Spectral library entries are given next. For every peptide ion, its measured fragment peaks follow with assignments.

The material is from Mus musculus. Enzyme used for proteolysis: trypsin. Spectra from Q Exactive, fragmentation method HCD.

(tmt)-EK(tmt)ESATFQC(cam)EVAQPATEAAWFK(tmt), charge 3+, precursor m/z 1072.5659
#1 [120.081,112] = Imm-F
#2 [133.043,84] = Imm-C(cam)
#3 [141.102,53] = int(PA-CO)
#4 [169.097,177] = int(PA)
#5 [175.119,90]
#6 [188.160,89]
#7 [230.170,999] = intact tag
#8 [252.134,96]
#9 [290.081,86] = int(C(cam)E)
#10 [315.260,102]
#11 [331.218,81] = a(1)
#12 [343.255,126]
#13 [363.167,88]
#14 [376.276,671] = y(1)
#15 [389.149,111] = int(C(cam)EV)
#16 [423.260,211] = b(3)²⁺
#17 [466.778,85] = b(4)²⁺
#18 [472.297,86]
#19 [488.298,128]
#20 [495.822,91]
#21 [502.295,189] = b(5)²⁺
#22 [523.345,690] = y(2)
#23 [538.821,109]
#24 [543.815,99] = b(6)-H2O²⁺
#25 [552.819,237] = b(6)²⁺
#26 [612.356,97]
#27 [612.857,102]
#28 [617.344,85] = b(7)-H2O²⁺
#29 [626.354,294] = b(7)²⁺
#30 [634.867,154]
#31 [676.385,161]
#32 [690.381,642] = b(8)²⁺
#33 [698.893,130]
#34 [709.424,461] = y(3)
#35 [724.894,265] = y(11)²⁺
#36 [725.394,300] = y(11)²⁺ 13C
#37 [756.403,205]
#38 [758.924,93]
#39 [759.425,114]
#40 [770.397,224] = b(9)²⁺
#41 [770.899,269] = b(9)²⁺ 13C
#42 [780.462,257] = y(4)
#43 [789.413,226]
#44 [820.922,205]
#45 [826.406,92] = b(10)-NH3²⁺
#46 [834.920,729] = b(10)²⁺
#47 [851.497,254] = y(5)
#48 [870.454,116]
#49 [884.453,223] = b(11)²⁺
#50 [884.955,383] = b(11)²⁺ 13C
#51 [919.970,158] = b(12)²⁺
#52 [920.473,212] = b(12)²⁺ 13C
#53 [937.506,79]
#54 [980.540,130] = y(6)
#55 [1003.582,117] = b(5)
#56 [1029.524,109]
#57 [1029.859,330]
#58 [1040.255,78]
#59 [1045.937,214]
#60 [1082.588,105]
#61 [1104.627,88] = b(6)
#62 [1214.567,86]
#63 [1249.681,320] = y(9)
#64 [1490.832,86]
How sure: very high, 99%

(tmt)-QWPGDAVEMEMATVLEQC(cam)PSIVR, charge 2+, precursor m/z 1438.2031
#1 [115.055,13]
#2 [116.071,14]
#3 [133.043,14] = Imm-C(cam)
#4 [155.081,42] = int(PG)
#5 [158.093,22] = y(1)-NH3
#6 [159.091,28] = Imm-W
#7 [167.081,42] = int(PS-H2O)
#8 [170.060,26]
#9 [173.129,12]
#10 [173.150,54]
#11 [175.119,100] = y(1)
#12 [175.156,52]
#13 [176.160,82]
#14 [185.092,34] = int(PS)
#15 [185.165,13]
#16 [186.153,47]
#17 [188.160,85]
#18 [229.167,14]
#19 [230.170,636] = intact tag
#20 [243.080,14] = int(EM-H2O)
#21 [247.197,179]
#22 [261.091,25] = int(EM)
#23 [270.108,140] = int(PGD)
#24 [274.187,24] = y(2)
#25 [280.165,29] = int(PSI-H2O)
#26 [289.097,14] = int(QC(cam))
#27 [298.177,22] = int(PSI)
#28 [313.150,21]
#29 [327.112,17]
#30 [329.232,13]
#31 [330.234,453] = a(1)
#32 [341.145,75] = int(PGDA)
#33 [357.226,19]
#34 [357.245,18]
#35 [358.229,999] = b(1)
#36 [376.276,14]
#37 [381.139,13]
#38 [412.219,21]
#39 [439.161,13]
#40 [440.214,21] = int(PGDAV)
#41 [499.287,15]
#42 [500.319,40]
#43 [516.313,251] = a(2)
#44 [544.308,275] = b(2)
#45 [554.330,27] = y(5)-NH3
#46 [569.257,20] = int(PGDAVE)
#47 [571.356,66] = y(5)
#48 [698.383,18] = b(4)
#49 [731.388,29] = y(6)
#50 [813.409,189] = b(5)
#51 [859.445,76] = y(7)
#52 [884.447,50] = b(6)
#53 [983.517,38] = b(7)
#54 [988.488,19] = y(8)
#55 [1101.574,35] = y(9)
#56 [1112.559,29] = b(8)
#57 [1201.643,14]
#58 [1301.684,18] = y(11)
#59 [1302.684,21] = y(11) 13C
#60 [1503.774,24] = y(13)
#61 [1504.751,17]
#62 [1633.806,13]
#63 [1764.832,13]
#64 [2062.969,14]
How sure: very high, 99%